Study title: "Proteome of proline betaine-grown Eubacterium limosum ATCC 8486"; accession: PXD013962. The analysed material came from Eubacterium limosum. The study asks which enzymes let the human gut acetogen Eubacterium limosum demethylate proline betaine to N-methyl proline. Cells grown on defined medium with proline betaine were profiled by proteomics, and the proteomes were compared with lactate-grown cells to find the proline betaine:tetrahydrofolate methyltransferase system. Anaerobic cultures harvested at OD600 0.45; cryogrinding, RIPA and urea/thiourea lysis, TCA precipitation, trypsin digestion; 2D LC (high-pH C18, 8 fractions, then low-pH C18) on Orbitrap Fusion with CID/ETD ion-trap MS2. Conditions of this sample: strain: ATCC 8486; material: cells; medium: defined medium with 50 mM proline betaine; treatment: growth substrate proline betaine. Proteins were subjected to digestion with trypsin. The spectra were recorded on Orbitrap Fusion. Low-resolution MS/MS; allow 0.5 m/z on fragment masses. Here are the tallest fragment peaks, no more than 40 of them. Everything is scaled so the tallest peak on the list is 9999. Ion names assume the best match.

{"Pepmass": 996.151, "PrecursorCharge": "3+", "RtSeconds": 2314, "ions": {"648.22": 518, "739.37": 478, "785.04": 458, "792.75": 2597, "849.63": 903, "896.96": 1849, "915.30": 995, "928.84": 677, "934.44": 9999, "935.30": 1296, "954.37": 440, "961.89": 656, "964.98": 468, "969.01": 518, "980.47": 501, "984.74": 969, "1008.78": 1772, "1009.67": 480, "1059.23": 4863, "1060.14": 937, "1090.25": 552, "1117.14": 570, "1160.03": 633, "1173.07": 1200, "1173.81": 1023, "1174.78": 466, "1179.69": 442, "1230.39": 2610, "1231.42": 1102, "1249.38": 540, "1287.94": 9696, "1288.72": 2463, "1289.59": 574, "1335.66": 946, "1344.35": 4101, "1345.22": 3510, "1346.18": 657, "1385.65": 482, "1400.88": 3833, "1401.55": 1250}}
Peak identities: y13++ 792.75, y17++ 1008.78, y18++ 1059.23, y20++ 1173.07, y21++ 1230.39, y22++ 1287.94, y23++ 1344.35, y24++ 1400.88, y24+++ 934.44, b7-H2O 739.37, b13-H2O 1385.65
Suggested sequence: SVLLDNDLTGMMLGMTLQTKPEEMYR
Conf.: 0.90
Modified residues: none
Calculated mass: 2985.4320 Da
Cleavages seen: 8 of 25
Species: Eubacterium limosum
Residues the ladder does not order: S1-V2, D7-L8, G10-L13, G14-R26